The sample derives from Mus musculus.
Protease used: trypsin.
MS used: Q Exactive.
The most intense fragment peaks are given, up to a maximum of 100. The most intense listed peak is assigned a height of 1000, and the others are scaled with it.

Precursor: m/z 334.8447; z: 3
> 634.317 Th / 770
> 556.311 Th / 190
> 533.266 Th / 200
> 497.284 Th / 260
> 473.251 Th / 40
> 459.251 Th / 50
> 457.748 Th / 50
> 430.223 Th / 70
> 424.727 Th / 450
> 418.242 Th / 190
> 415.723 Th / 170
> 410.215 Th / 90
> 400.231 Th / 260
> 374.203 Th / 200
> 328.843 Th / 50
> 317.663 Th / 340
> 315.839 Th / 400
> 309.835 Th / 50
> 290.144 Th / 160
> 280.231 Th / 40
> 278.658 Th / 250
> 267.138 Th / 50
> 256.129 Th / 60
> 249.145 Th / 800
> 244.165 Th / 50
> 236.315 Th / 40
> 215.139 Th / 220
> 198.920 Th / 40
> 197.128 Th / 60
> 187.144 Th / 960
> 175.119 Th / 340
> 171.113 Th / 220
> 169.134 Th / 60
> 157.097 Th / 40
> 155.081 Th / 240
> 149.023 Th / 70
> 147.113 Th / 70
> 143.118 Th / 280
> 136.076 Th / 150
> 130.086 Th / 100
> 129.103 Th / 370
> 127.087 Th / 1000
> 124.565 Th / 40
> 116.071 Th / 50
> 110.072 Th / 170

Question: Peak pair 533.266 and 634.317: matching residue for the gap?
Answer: With a residue mass of 101.048, threonine (T) matches the gap of 101.051.

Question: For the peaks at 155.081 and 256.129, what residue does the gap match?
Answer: The spacing of 101.048 matches threonine (T), whose residue mass is 101.048.

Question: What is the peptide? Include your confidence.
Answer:
  GPTITDKDR | near certain, 99%

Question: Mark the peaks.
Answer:
mz,ion
175.12,y1
290.14,y2
418.24,y3
533.27,y4
267.14,y4(2+)
634.32,y5
317.66,y5(2+)
374.20,y6(2+)
424.73,y7(2+)
473.25,y8(2+)
315.84,y8(3+)
155.08,b2
256.13,b3
400.23,y3-H2O
415.72,y7-H2O(2+)
127.09,a2
328.84,parent-H2O(3+)
187.14,internal TI-CO
197.13,internal TI-H2O
215.14,internal TI